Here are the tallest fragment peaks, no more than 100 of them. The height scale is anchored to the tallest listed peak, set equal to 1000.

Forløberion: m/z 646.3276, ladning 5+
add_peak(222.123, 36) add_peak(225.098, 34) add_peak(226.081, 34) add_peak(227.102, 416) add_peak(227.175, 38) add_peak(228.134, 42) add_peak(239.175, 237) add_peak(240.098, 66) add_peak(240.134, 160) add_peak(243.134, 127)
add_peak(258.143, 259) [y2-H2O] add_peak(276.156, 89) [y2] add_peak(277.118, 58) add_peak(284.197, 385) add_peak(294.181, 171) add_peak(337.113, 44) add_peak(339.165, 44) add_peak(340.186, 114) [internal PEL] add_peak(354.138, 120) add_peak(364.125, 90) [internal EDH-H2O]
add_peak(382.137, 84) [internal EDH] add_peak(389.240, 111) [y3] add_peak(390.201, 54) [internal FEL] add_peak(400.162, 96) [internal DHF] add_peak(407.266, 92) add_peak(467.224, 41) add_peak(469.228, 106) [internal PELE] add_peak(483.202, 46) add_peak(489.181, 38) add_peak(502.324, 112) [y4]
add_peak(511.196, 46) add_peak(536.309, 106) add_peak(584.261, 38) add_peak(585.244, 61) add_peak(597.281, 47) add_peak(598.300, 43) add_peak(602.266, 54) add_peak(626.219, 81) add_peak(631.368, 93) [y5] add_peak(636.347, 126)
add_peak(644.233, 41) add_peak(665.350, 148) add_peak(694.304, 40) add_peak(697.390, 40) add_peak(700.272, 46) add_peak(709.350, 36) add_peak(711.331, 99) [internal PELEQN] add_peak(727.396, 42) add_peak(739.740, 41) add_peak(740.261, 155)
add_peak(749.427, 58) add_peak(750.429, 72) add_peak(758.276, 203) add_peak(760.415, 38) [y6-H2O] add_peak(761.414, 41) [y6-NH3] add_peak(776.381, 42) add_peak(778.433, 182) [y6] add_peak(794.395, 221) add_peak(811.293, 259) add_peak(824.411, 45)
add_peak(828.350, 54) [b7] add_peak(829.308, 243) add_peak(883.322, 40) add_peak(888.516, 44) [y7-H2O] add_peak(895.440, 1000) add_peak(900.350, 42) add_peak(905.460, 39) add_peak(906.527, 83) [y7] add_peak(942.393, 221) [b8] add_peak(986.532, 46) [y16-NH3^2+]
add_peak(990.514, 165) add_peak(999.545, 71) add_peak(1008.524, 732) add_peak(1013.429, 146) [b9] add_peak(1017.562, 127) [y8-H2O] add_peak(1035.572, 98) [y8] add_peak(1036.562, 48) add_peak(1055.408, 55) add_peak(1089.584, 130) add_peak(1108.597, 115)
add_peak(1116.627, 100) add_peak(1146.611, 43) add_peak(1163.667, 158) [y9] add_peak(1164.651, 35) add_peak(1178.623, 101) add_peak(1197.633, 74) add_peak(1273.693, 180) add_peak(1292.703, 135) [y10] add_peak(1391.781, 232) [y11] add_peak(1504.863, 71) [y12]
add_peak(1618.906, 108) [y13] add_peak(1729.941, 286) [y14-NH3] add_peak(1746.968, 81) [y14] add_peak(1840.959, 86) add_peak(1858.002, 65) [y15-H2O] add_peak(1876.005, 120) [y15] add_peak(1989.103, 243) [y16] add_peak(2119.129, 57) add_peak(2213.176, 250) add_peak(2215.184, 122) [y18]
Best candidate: AIEDHFDNAPELEQNLVEKEKFELLEK (99%)
Modified residues: none
Formula: C144H223N35O49
Theoretical neutral mass: 3226.6034 Da
Precursor mass error: -0.5 ppm
Backbone bonds with an ion: 18 of 26
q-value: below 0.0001
Protein: UTP--glucose-1-phosphate uridylyltransferase (galU_2, A0AAX6BFZ8)
Residues: 63-89
Order taken from the database: A1-D7, P10-E11, E26-K27
Likely co-fragmented peptide: LAVLTEEELFK, 2+, precursor 646.36. Ions: b3 284.197, y2 294.181, y3 407.266, y4 536.309, y5 665.350, y6 794.395, y7 895.440, y8 1008.524, y10 1178.623

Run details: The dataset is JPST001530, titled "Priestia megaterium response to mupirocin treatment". The biological source of the sample is Priestia megaterium NBRC 15308 = ATCC 14581. The sample: strain: NBRC 15308 (ATCC 14581). The peptides come from proteins digested with trypsin. Instrument: Q Exactive.